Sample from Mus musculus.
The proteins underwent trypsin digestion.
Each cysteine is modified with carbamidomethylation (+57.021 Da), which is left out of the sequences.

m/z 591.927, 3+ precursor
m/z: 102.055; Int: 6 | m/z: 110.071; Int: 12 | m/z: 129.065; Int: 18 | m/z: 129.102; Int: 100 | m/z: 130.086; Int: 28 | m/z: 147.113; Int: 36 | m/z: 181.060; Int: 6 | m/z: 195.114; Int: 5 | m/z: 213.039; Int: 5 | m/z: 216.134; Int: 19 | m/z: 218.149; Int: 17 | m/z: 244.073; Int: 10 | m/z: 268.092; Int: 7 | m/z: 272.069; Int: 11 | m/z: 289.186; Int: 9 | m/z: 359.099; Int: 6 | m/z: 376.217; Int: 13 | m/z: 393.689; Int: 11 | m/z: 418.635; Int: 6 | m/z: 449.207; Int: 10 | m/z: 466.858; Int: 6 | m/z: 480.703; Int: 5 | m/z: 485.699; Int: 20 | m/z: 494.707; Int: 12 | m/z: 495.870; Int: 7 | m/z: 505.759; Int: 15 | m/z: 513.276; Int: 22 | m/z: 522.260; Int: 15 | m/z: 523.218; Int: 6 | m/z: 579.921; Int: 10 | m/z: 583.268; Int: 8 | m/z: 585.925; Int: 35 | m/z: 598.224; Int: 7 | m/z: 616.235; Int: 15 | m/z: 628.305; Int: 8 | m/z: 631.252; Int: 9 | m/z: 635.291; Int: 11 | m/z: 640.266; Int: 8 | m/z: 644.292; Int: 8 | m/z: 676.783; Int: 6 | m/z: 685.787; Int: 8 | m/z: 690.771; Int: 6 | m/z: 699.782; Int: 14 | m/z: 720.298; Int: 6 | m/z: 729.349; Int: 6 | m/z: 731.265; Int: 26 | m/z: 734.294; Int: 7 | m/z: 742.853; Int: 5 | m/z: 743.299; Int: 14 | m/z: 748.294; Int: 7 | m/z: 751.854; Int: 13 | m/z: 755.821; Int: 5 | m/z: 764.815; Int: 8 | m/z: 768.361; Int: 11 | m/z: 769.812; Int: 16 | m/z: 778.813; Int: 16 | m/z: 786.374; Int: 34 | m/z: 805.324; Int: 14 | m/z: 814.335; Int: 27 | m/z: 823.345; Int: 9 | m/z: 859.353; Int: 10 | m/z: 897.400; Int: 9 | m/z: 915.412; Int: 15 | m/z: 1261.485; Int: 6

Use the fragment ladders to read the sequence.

The neutral mass calculated from the precursor m/z 591.927 and charge 3+ is 1772.759 Da.

The y ladder begins at 19.018 (water plus a proton) and is read from the C-terminus:
y1 147.113: +128.095 = K
y2 218.149: +71.036 = A
y3 289.186: +71.037 = A
y4 376.217: +87.031 = S
y5 513.276: +137.059 = H
y6 628.305: +115.029 = D
y7 729.349: +101.044 = T
y8 786.374: +57.025 = G
y9 915.412: +129.038 = E
Subtract the last y ion from the whole peptide (MH+): 858.35 = a stretch of undetermined residues

The b ladder begins at 1.007 (a proton) and is read from the N-terminus:
b? 272.069: +271.062 = a stretch of undetermined residues
b? 359.099: +87.030 = S
b? 616.235: +257.136 = a gap (could be A + W, or E + K, or R + T, in either order)
b? 731.265: +115.030 = D
b? 859.353: +128.088 = K
b? 1261.485: +402.132 = a stretch of undetermined residues

These steps get as far as [271.062 Da]S[257.136 Da]DKEGTDHSAAK, leaving the gaps open.

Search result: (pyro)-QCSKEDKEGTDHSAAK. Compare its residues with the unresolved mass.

(pyro)-QC(cam) accounts for the 271.062 gap (calc. 271.063).
KE accounts for the 257.136 gap (calc. 257.138).
Whole peptide: calculated 1772.764 Da, measured 1772.759.

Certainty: very strong
Labelled peaks:
y1	147.113
y2	218.149
y3	289.186
y4	376.217
y5	513.276
y6	628.305
y7	729.349
y8	786.374
y8++	393.689
y9	915.412
y10++	522.260
y12++	644.292
y14++	751.854
b2	272.069
b3	359.099
b5	616.235
b6	731.265
b7	859.353
b8++	494.707
b9++	523.218
b11	1261.485
b11++	631.252
b12++	699.782
b13++	743.299
b14++	778.813
b15++	814.335
y1-H2O	129.102
y1-NH3	130.086
y8-H2O	768.361
y9-H2O	897.400
y9-H2O++	449.207
y12-H2O++	635.291
y14-H2O++	742.853
b5-H2O	598.224
b8-H2O++	485.699
b12-H2O++	690.771
b13-H2O++	734.294
b14-H2O++	769.812
b15-H2O++	805.324
a2	244.073
p-H2O+++	585.925
internal SK	216.134
imm(E)	102.055
imm(H)	110.071